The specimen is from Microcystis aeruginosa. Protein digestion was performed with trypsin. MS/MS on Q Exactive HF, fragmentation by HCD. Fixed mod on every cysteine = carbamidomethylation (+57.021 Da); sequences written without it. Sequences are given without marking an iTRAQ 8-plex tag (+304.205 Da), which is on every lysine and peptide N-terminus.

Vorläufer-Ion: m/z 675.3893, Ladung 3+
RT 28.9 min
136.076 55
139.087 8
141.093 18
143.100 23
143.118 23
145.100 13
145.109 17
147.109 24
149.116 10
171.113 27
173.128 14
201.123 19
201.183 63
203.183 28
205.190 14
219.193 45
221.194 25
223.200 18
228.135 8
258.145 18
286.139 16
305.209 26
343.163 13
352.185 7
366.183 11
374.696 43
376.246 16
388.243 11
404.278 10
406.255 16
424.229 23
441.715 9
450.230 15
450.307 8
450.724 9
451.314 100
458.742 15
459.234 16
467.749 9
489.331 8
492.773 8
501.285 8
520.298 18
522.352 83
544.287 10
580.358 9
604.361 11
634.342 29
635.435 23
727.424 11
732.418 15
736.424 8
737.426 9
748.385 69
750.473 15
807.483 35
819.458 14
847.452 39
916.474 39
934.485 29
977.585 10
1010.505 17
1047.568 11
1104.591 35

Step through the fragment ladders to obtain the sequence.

The precursor, m/z 675.3893 with charge state 3+, has neutral mass 2023.146 Da.

y series, read from the C-terminus, beginning at water plus a proton (19.018):
y1 451.314: +432.296 = K(+304.21)
y2 522.352: +71.038 = A
y3 635.435: +113.083 = L/I
y5 807.483: +172.048 = possibly D + G (order not shown)
y7 977.585: +170.102 = possibly A + V, or G + L/I (order not shown)
From the last y ion to the intact peptide (MH+): 1046.57 = residues left unassigned

With a proton (1.007) as the starting point, the b ladder from the N-terminus reads:
b1 406.255: +405.248 = T with the terminal +304.21
b2 520.298: +114.043 = N
b3 634.342: +114.044 = N
b4 748.385: +114.043 = N
b5 847.452: +99.067 = V
b6 934.485: +87.033 = S
b7 1047.568: +113.083 = L/I
b8 1104.591: +57.023 = G

Between the cleavages of b 1104.591 and y 807.483, by the precursor mass: 113.09 = L/I

Reading, N- to C-terminus: TNNNVSLGL<172.048>LAK (unresolved stretches are given as masses). L is written for L/I.

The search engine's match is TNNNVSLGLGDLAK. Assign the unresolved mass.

The gap of 172.048 is GD, calculated 172.048.
Total: 2023.152 Da calculated, 2023.146 Da from the precursor.

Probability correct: 99%
Peaks accounted for: int(GLG) (228.135); int(SLG) (258.145); int(LGD) (286.139); whole tag (305.209); b(1) (406.255); y(1) (451.314); b(2) (520.298); y(2) (522.352); b(3) (634.342); y(3) (635.435); b(4) (748.385); y(5) (807.483); a(5) (819.458); b(5) (847.452); b(6)-H2O (916.474); b(6) (934.485); y(7) (977.585); b(7) (1047.568); b(8) (1104.591)